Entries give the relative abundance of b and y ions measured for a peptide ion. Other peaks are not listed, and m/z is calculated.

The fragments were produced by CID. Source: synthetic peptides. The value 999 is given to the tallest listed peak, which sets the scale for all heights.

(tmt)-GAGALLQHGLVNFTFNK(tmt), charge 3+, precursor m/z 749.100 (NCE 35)
358.229	10	b2
376.276	70	y1
415.250	20	b3
486.287	80	b4
489.290	200	b8^2
490.319	210	y2
517.801	999	b9^2
574.343	440	b10^2
599.371	210	b5
623.877	310	b11^2
637.387	250	y3
680.899	230	b12^2
703.393	170	y10^2
712.456	160	b6
738.435	170	y4
754.433	170	b13^2
804.957	100	b14^2
823.964	20	y12^2
840.514	529	b7
878.491	20	b15^2
880.506	20	y13^2
885.503	220	y5
935.512	100	b16^2
944.536	30	y15^2
977.573	90	b8
980.054	20	y16^2
999.546	569	y6
1034.594	10	b9
1098.615	250	y7
1147.678	10	b10
1211.699	70	y8
1246.747	10	b11
1268.720	150	y9
1405.779	20	y10

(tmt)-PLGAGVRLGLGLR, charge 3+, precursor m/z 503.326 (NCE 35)
175.119	180	y1
229.658	20	y4^2
288.203	10	y2
345.224	100	y3
392.761	20	y7^2
440.307	370	b2
442.295	30	y8^2
458.309	70	y4
470.806	70	y9^2
515.330	320	y5
525.835	80	b9^2
534.835	150	y11^2
568.366	250	b4
582.377	140	b10^2
591.378	100	y12^2
610.887	979	b11^2
625.387	300	b5
628.414	340	y6
667.430	999	b12^2
724.456	120	b6
1220.768	20	b11

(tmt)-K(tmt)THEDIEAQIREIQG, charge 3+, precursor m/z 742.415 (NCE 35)
294.218	20	b1^2
344.742	20	b2^2
358.208	10	y6^2
413.271	70	b3^2
457.756	10	y8^2
477.792	80	b4^2
535.306	999	b5^2
578.820	20	y10^2
587.428	80	b1
591.848	90	b6^2
602.326	60	y5
656.369	380	b7^2
688.476	40	b2
691.888	120	b8^2
700.854	60	y12^2
715.410	130	y6
755.917	180	b9^2
769.384	20	y13^2
812.459	70	b10^2
819.908	10	y14^2
825.535	30	b3
843.468	70	y7
890.510	20	b11^2
914.505	220	y8
954.577	50	b4
1011.573	140	b13^2
1043.548	140	y9
1069.604	20	b5
1156.632	280	y10
1271.659	80	y11
1311.731	10	b7
1382.768	10	b8
1400.702	30	y12

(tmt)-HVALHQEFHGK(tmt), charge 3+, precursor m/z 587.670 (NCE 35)
285.682	250	y3^2
325.713	10	b4^2
359.216	120	y4^2
367.229	120	b1
376.276	290	y1
394.242	230	b5^2
423.737	40	y5^2
433.297	999	y2
458.272	589	b6^2
466.298	130	b2
487.766	260	y6^2
522.793	939	b7^2
537.335	210	b3
556.296	200	y7^2
570.356	939	y3
596.327	190	b8^2
612.838	100	y8^2
648.357	150	y9^2
650.419	869	b4
664.857	340	b9^2
693.367	100	b10^2
697.891	260	y10^2
717.424	400	y4
787.478	330	b5
846.467	220	y5
915.536	60	b6
974.526	30	y6
1044.579	70	b7
1191.647	70	b8

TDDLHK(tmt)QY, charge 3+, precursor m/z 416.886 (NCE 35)
182.081	90	y1
217.082	180	b2
291.630	20	b5^2
310.140	20	y2
332.109	60	b3
334.202	40	y3^2
402.732	160	y4^2
445.193	10	b4
459.274	320	y5^2
470.258	100	b6^2
516.787	999	y6^2
534.288	320	b7^2
574.301	829	y7^2
667.398	20	y3

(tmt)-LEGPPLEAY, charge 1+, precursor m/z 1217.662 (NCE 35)
343.254	20	b1
472.297	300	b2
529.318	180	b3
592.298	20	y5
626.371	100	b4
689.350	290	y6
723.424	30	b5
746.372	40	y7
836.508	300	b6
875.415	30	y8
965.551	999	b7
1036.588	639	b8